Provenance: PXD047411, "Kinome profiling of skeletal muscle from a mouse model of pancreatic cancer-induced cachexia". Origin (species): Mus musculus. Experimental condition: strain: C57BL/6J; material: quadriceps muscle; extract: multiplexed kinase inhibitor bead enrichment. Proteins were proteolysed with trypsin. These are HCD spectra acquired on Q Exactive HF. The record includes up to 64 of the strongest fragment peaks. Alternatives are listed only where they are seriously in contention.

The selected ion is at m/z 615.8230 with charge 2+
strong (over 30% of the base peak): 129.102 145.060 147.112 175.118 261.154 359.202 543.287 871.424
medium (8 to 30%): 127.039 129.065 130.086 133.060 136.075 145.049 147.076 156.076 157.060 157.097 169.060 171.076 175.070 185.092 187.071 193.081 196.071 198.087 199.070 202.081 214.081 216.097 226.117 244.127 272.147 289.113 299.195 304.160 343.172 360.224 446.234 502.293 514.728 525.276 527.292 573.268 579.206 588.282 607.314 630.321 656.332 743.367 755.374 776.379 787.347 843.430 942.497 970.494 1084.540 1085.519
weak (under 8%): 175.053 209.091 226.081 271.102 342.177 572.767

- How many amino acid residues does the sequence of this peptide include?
  11 amino acid residues.

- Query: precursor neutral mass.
  The value is 1229.631 Da, the product of (m/z − 1.00728) and 2.

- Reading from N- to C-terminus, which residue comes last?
  Lysine [K].

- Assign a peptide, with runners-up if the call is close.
  1) RADIAESQVNK [0.99]

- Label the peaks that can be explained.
  y1-H2O at 129.102, y1-NH3 at 130.086, y1 at 147.112, y2-NH3 at 244.127, y2 at 261.154, internal QVN at 342.177, b3 at 343.172, y3 at 360.224, b5 at 527.292, prec-NH3^2 at 607.314, b6 at 656.332, b7 at 743.367, a8 at 843.430, b8 at 871.424, a9 at 942.497, b9 at 970.494, b10 at 1084.540

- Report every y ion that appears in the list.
  y1, y2 and y3.

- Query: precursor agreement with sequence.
  Error in ppm: -4.0 (calculated m/z 615.8255).

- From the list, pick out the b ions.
  b3, b5, b6, b7, b8, b9 and b10.